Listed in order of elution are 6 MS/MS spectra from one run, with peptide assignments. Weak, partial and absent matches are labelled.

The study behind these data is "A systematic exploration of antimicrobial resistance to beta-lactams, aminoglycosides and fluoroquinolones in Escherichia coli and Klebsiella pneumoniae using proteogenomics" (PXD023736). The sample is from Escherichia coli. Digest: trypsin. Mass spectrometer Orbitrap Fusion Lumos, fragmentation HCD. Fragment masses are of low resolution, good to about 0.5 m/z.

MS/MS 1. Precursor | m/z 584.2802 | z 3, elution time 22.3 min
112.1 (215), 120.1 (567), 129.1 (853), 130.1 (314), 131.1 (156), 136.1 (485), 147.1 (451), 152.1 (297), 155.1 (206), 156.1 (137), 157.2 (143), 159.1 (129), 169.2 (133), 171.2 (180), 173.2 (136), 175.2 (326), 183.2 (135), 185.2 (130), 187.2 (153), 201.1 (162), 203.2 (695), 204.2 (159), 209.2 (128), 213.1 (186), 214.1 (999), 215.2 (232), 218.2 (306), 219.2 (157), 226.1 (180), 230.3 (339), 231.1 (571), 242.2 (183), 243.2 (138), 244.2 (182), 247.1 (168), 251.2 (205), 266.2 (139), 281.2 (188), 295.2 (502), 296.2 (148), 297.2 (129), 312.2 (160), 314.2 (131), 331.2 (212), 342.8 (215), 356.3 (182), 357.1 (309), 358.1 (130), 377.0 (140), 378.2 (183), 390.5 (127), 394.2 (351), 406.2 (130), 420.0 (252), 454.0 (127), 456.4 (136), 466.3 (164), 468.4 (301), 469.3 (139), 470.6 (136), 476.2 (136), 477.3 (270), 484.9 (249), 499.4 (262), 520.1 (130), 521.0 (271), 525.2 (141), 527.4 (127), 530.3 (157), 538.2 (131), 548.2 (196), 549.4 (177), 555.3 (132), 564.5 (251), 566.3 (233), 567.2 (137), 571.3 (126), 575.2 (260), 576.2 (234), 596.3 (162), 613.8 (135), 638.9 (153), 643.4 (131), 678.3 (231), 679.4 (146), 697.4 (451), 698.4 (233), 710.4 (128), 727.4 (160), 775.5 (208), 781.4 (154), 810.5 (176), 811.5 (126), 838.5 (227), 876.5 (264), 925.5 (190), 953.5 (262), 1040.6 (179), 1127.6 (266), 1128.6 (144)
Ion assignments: [(120.1, "imm(F)"), (129.1, "y1-H2O"), (147.1, "y1"), (201.1, "y2-NH3"), (218.2, "y2"), (295.2, "b2"), (314.2, "y3-NH3"), (331.2, "y3"), (394.2, "b3"), (420.0, "y8²⁺"), (468.4, "y4"), (521.0, "y10²⁺"), (525.2, "b4"), (564.5, "y11²⁺"), (596.3, "y5 or a5"), (613.8, "y12²⁺"), (781.4, "y7"), (838.5, "y8"), (953.5, "y9"), (1040.6, "y10"), (1127.6, "y11"), (1128.6, "y11 isotope")]
Proposed peptide: FM[Oxidation]VMVSSN[Deamidated]GGQQHIAK
How sure: confident, 99%
Alternatives: none found

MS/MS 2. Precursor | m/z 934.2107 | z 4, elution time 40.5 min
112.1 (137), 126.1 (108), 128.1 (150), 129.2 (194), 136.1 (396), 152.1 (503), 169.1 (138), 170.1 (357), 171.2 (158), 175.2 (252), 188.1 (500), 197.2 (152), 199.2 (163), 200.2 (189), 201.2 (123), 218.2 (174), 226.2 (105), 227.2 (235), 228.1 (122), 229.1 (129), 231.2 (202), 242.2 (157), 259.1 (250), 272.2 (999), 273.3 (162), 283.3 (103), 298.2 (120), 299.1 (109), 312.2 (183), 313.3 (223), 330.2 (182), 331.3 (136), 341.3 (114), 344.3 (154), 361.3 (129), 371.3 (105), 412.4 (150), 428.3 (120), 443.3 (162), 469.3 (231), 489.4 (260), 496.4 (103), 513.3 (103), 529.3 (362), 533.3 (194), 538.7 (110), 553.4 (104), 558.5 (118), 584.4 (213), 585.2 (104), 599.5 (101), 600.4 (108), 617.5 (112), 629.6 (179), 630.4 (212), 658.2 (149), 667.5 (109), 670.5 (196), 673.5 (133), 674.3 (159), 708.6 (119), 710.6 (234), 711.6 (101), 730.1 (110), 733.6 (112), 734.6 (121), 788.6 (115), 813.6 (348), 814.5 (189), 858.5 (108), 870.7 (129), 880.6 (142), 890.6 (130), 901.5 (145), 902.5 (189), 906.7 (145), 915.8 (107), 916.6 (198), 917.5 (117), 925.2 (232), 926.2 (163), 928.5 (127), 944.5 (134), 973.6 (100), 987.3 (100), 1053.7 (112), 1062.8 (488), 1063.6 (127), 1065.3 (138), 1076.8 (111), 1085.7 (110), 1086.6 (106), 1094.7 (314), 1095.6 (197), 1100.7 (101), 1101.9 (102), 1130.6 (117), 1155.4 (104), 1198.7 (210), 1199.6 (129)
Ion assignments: [(175.2, "y1"), (231.2, "b2"), (272.2, "y2"), (344.3, "b3"), (443.3, "b4"), (489.4, "b9²⁺"), (533.3, "y5"), (553.4, "b5-H2O"), (670.5, "b6"), (880.6, "b8"), (1076.8, "b10"), (1094.7, "y19²⁺")]
Proposed peptide: TELVKVPLPVVAQTAPEQQEENNADNRDN[Deamidated]GGM[Oxidation]PR
How sure: tentative, 40%
Alternatives: TELVKVPLPVVAQTAPEQQEENNADNR[Deamidated]DNGGM[Oxidation]PR - doubtful, 15%; TELVKVPLPVVAQTAPEQQEENNADN[Deamidated]RDNGGM[Oxidation]PR - doubtful, 10%; TELVKVPLPVVAQTAPEQQEENN[Deamidated]ADNRDNGGM[Oxidation]PR - doubtful, 10%; none of these - doubtful, 25%

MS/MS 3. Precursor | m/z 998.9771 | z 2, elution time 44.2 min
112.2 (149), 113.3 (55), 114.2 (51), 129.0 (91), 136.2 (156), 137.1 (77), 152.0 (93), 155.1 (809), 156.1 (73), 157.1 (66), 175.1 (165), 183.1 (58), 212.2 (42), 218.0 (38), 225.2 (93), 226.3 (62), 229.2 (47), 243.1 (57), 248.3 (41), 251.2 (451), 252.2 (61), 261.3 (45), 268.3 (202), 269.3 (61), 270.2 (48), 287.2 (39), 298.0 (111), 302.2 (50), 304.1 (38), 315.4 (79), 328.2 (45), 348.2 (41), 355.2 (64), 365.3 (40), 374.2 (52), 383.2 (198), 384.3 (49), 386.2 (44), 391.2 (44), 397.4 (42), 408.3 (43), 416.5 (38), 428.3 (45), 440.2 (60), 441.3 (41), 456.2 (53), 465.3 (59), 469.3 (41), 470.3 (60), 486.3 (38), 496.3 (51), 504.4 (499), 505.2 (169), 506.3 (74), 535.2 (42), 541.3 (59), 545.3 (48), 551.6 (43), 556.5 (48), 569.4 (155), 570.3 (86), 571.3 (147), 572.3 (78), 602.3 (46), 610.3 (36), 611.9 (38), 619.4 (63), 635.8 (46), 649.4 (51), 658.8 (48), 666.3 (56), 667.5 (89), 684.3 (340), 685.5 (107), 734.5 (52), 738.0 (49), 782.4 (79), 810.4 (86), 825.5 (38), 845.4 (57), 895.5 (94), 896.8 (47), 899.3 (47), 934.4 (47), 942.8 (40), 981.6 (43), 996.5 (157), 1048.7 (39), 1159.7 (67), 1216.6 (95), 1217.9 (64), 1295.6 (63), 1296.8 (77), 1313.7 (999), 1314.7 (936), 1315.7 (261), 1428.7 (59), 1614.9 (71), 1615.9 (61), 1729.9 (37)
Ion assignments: [(112.2, "a1"), (136.2, "imm(Y)"), (175.1, "y1"), (251.2, "b2-NH3"), (268.3, "b2"), (287.2, "y2-NH3"), (304.1, "y2"), (355.2, "a3"), (365.3, "b3-H2O"), (374.2, "y3-NH3"), (383.2, "b3"), (384.3, "b3 isotope"), (391.2, "y3"), (440.2, "b4"), (486.3, "y4-H2O"), (504.4, "y4"), (505.2, "y4 isotope"), (541.3, "a5"), (569.4, "b5"), (571.3, "y9-H2O²⁺"), (602.3, "y5-NH3"), (619.4, "y5"), (666.3, "b6-H2O"), (684.3, "b6"), (685.5, "b6 isotope"), (782.4, "y6"), (810.4, "a8"), (895.5, "y7"), (996.5, "y8"), (1159.7, "y9"), (1216.6, "y10"), (1295.6, "y11-H2O"), (1313.7, "y11"), (1314.7, "y11 isotope"), (1428.7, "y12"), (1614.9, "y14"), (1615.9, "y14 isotope"), (1729.9, "y15")]
Proposed peptide: [Delta:H(2)C(2)]-LKDGEDPGYTLYDLSER
How sure: fairly confident, 85%
Alternatives: none of these - doubtful, 15%

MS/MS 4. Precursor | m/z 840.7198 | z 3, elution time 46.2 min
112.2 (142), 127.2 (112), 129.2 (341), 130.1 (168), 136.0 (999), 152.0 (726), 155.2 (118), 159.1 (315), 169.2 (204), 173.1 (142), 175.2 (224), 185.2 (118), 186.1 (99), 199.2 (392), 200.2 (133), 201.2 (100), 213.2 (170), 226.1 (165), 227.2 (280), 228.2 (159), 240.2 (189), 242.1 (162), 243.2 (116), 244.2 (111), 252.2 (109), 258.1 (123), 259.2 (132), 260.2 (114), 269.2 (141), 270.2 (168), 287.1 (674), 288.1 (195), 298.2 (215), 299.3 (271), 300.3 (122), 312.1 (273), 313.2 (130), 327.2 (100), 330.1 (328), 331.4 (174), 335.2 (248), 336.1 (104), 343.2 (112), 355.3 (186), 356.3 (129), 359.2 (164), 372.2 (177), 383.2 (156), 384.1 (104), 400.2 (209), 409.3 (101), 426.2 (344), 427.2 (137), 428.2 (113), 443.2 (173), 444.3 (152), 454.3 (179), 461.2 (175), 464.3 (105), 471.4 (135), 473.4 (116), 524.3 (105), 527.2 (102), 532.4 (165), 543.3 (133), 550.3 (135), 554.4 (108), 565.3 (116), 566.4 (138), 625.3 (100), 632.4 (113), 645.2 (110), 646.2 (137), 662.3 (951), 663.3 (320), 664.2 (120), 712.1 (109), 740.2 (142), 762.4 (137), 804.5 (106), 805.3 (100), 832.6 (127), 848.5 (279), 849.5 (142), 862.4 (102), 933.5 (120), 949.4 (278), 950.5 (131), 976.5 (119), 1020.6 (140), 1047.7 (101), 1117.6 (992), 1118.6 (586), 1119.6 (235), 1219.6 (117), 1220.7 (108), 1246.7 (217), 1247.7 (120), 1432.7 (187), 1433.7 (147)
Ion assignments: [(159.1, "imm(W)"), (173.1, "b2"), (175.2, "y1"), (259.2, "a3"), (287.1, "b3"), (335.2, "y2"), (372.2, "a4"), (400.2, "b4"), (443.2, "a5"), (464.3, "y3"), (565.3, "y4"), (662.3, "y5"), (663.3, "y5 isotope"), (848.5, "y6"), (849.5, "y6 isotope"), (949.4, "y7"), (950.5, "y7 isotope"), (1117.6, "y9 or y19²⁺"), (1246.7, "y10"), (1247.7, "y10 isotope"), (1432.7, "y11"), (1433.7, "y11 isotope")]
Proposed peptide: N[Deamidated]GNLATASTEKWEPATWPTEC[Carbamidomethyl]R
How sure: fairly confident, 95%
Alternatives: none found

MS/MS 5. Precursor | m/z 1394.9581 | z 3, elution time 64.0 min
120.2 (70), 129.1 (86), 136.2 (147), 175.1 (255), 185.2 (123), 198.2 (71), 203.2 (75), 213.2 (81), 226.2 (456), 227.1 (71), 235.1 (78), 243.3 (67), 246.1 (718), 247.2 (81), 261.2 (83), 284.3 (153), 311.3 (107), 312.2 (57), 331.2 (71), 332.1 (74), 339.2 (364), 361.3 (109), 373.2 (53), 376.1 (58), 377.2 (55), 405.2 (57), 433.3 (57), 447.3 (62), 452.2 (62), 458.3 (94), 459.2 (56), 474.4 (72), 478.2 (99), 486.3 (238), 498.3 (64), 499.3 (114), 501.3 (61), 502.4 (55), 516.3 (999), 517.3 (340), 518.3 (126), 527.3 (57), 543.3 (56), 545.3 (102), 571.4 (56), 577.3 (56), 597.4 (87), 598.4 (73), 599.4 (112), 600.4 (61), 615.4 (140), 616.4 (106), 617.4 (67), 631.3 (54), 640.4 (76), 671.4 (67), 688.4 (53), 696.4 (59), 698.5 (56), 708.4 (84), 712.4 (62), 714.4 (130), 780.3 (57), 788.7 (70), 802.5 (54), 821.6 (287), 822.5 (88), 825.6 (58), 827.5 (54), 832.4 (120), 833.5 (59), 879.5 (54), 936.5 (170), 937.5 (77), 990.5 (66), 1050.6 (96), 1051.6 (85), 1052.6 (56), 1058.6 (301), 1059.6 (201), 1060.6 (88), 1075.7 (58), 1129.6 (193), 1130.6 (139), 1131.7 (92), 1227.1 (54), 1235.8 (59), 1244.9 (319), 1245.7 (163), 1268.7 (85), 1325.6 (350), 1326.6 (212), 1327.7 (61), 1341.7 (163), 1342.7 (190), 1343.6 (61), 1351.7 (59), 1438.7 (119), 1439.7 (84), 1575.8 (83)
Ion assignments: [(120.2, "imm(F)"), (136.2, "imm(Y)"), (175.1, "y1"), (498.3, "y4-H2O"), (499.3, "y4-NH3"), (501.3, "b5"), (516.3, "y4"), (517.3, "y4 isotope"), (597.4, "b6-H2O"), (615.4, "b6"), (631.3, "y5"), (671.4, "y12²⁺"), (712.4, "b7"), (827.5, "b8"), (832.4, "y7"), (833.5, "y7 isotope"), (990.5, "b9"), (1058.6, "y9"), (1059.6, "y9 isotope"), (1129.6, "y10"), (1341.7, "y12")]
Proposed peptide: VTGDKNPDYTGTYVFTNDFAALM[Oxidation]SDTPDAPESNDPLMR selected as M+1
How sure: leaning, 70%
Alternatives: VTGDKNPDYTGTYVFTN[Deamidated]DFAALM[Oxidation]SDTPDAPESNDPLMR - doubtful, 10%; none of these - doubtful, 20%

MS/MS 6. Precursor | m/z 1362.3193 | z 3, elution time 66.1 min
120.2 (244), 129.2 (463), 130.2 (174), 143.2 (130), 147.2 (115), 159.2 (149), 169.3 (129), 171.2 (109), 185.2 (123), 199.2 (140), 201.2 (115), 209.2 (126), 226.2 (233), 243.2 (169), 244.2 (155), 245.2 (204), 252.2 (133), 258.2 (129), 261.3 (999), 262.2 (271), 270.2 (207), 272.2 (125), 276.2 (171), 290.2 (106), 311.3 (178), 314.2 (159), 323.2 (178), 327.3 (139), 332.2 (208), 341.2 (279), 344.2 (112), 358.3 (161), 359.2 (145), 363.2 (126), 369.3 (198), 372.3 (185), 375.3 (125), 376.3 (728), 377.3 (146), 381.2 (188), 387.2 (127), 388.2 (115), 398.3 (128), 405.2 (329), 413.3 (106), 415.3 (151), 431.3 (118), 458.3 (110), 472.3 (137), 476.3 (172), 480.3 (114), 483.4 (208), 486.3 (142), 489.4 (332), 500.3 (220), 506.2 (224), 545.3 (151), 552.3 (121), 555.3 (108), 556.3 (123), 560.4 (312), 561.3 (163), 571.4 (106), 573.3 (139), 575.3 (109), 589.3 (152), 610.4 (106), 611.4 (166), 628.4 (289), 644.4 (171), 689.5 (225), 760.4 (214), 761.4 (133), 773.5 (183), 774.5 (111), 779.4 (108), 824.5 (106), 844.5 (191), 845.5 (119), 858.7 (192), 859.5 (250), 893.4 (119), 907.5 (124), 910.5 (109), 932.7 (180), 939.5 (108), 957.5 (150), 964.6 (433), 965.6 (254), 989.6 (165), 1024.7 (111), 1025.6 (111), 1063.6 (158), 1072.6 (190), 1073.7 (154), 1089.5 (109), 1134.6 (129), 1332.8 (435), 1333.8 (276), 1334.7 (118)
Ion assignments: [(120.2, "imm(F)"), (129.2, "y1-H2O"), (143.2, "b2"), (147.2, "y1"), (159.2, "imm(W)"), (243.2, "y2-H2O"), (258.2, "b3"), (261.3, "y2"), (344.2, "a4"), (358.3, "y3-H2O"), (372.3, "b4"), (376.3, "y3"), (377.3, "y3 isotope"), (489.4, "y4"), (500.3, "b5"), (560.4, "y5"), (610.4, "b6-H2O"), (611.4, "b6-NH3"), (628.4, "b6"), (689.5, "y6"), (760.4, "y7"), (761.4, "y7 isotope"), (824.5, "b8"), (907.5, "y8"), (932.7, "b16²⁺"), (964.6, "y9"), (965.6, "y9 isotope"), (1024.7, "b18²⁺"), (1063.6, "y10"), (1134.6, "y11"), (1332.8, "y13"), (1333.8, "y13 isotope")]
Proposed peptide: AADNKKPVNSWTC[Carbamidomethyl]EDFLAVDESFQPTAVGFAEALN[Deamidated]NK
How sure: leaning, 75%
Alternatives: AADNKKPVNSWTC[Carbamidomethyl]EDFLAVDESFQPTAVGFAEALNN[Deamidated]K - doubtful, 20%